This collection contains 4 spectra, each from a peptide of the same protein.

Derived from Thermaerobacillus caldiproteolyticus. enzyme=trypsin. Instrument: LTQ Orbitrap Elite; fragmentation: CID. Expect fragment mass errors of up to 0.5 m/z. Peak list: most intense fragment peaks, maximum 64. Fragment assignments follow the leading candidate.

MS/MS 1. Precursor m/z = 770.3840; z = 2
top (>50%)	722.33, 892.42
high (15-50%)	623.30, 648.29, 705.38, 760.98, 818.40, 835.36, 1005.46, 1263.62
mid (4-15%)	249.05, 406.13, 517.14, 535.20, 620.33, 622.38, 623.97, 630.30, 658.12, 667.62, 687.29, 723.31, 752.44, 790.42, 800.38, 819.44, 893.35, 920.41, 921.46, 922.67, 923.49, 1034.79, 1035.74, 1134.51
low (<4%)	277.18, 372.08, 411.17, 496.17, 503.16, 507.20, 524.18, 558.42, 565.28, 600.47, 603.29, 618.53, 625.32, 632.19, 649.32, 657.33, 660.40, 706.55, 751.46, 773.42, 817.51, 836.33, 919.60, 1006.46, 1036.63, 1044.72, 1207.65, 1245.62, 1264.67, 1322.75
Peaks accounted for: y6 = 722.33 | y8 = 892.42 | b7 = 818.40 | b5 = 648.29 | y9 = 1005.46 | y11-H2O++ = 623.30 | y11 = 1263.62 | y7 = 835.36 | b6 = 705.38 | b4 = 535.20 | y8 M+1 = 893.35 | y10 = 1134.51 | y6 M+1 = 723.31 | a5 = 620.33 | b7-H2O = 800.38 | a7 = 790.42 | a2 = 249.05 | b5-H2O = 630.30 | b7 M+1 = 819.44 | b3 = 406.13 | b6-H2O = 687.29 | b4-H2O = 517.14 | b2 = 277.18 | y4 = 496.17 | b5 M+1 = 649.32 | b10 = 1207.65 | y11-H2O = 1245.62 | a4 = 507.20 | y9 M+1 = 1006.46 | b6 M+1 = 706.55 | y11 M+1 = 1264.67 | y5 = 625.32 | y7 M+1 = 836.33
Rank 1: YIEELGLPEYDAK (confidence 0.99)

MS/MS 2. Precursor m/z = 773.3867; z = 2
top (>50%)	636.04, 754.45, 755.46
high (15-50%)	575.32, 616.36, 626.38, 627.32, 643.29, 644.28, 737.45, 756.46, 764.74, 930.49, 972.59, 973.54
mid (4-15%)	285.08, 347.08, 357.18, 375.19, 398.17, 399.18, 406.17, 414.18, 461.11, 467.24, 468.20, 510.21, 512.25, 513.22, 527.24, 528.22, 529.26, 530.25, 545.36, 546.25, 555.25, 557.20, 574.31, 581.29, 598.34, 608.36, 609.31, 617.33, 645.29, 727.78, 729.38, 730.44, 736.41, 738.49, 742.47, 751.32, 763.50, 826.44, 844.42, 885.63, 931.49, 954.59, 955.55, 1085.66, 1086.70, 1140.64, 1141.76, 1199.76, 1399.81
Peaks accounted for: y7-NH3 = 755.46 | y12++ = 636.04 | y9 = 972.59 | y7-NH3 M+1 = 756.46 | precursor-H2O++ = 764.74 | y9 M+1 = 973.54 | b6-NH3 = 644.28 | y6 = 616.36 | b8 = 930.49 | b6-H2O = 643.29 | y6-H2O = 598.34 | b4 = 461.11 | b6-NH3 M+1 = 645.29 | y8 = 885.63 | b8 M+1 = 931.49 | y10 = 1085.66 | b10 = 1140.64 | b3 = 347.08 | b13 = 1399.81 | b5-NH3 = 557.20 | y4 = 406.17 | y9-H2O = 954.59 | y6 M+1 = 617.33 | y10 M+1 = 1086.70 | y11 = 1199.76 | b10 M+1 = 1141.76 | b5 = 574.31
Rank 1: C[Carbamidomethyl]DANISLRPIGSDK (confidence 0.99)

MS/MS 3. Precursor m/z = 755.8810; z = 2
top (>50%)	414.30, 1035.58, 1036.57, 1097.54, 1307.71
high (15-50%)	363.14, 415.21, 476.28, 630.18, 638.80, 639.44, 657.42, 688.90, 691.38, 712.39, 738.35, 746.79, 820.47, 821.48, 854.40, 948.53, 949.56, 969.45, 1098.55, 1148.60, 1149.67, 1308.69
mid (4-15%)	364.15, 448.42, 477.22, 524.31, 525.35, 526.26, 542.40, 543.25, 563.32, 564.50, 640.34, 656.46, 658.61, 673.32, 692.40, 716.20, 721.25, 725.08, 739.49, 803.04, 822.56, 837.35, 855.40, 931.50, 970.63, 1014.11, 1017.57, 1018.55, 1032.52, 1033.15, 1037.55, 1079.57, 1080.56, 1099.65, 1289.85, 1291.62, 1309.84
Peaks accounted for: y9 = 1035.58 | y4 = 414.30 | b9 = 1097.54 | y9 M+1 = 1036.57 | b11 = 1307.71 | y7 = 820.47 | b9 M+1 = 1098.55 | y10 = 1148.60 | b3 = 363.14 | b11 M+1 = 1308.69 | y6 = 657.42 | y8 = 948.53 | b4 = 476.28 | precursor-H2O++ = 746.79 | y10 M+1 = 1149.67 | b7 = 854.40 | y4 M+1 = 415.21 | b6 = 691.38 | b8 = 969.45 | y7 M+1 = 821.48 | y11++ = 638.80 | b7 M+1 = 855.40 | y5 = 542.40 | b5 = 563.32 | b6-H2O = 673.32 | y5-NH3 = 525.35 | b9-NH3 = 1080.56 | y9-NH3 = 1018.55 | y9-H2O = 1017.57 | y6 M+1 = 658.61 | a4 = 448.42 | b8 M+1 = 970.63 | b9-H2O = 1079.57 | b7-NH3 = 837.35 | b6 M+1 = 692.40 | y5 M+1 = 543.25 | y8-NH3 = 931.50 | b5 M+1 = 564.50 | b4 M+1 = 477.22 | y5-H2O = 524.31 | b3 M+1 = 364.15
Rank 1: AYQISQYDQPIGK (confidence 0.99)

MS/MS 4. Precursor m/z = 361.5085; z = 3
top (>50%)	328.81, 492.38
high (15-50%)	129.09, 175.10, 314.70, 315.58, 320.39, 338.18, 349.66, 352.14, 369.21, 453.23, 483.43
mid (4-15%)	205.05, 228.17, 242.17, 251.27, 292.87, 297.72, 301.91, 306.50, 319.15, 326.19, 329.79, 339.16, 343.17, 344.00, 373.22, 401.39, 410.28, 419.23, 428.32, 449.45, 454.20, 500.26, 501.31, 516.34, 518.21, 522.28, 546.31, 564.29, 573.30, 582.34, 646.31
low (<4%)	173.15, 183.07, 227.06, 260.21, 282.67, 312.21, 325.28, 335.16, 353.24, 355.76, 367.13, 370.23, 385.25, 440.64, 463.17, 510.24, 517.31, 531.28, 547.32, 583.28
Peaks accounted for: y8++ = 492.38 | y8+++ = 328.81 | y3 = 453.23 | y2 = 338.18 | b6++ = 315.58 | y1 = 175.10 | b2 = 228.17 | y7-H2O++ = 419.23 | y7++ = 428.32 | b7++ = 373.22 | y3 M+1 = 454.20 | y4 = 582.34 | y4 M+1 = 583.28
Rank 1: VKEGSEDYR (confidence 0.99)

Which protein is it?
Aspartyl/glutamyl-tRNA(Asn/Gln) amidotransferase subunit B (gatB, A0A7V9ZA53).

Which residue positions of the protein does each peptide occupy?
AYQISQYDQPIGK (89-101), CDANISLRPIGSDK (192-205), VKEGSEDYR (261-269), YIEELGLPEYDAK (304-316).

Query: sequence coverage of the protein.
The peptides cover 49 of the 476 residues, i.e. 10%.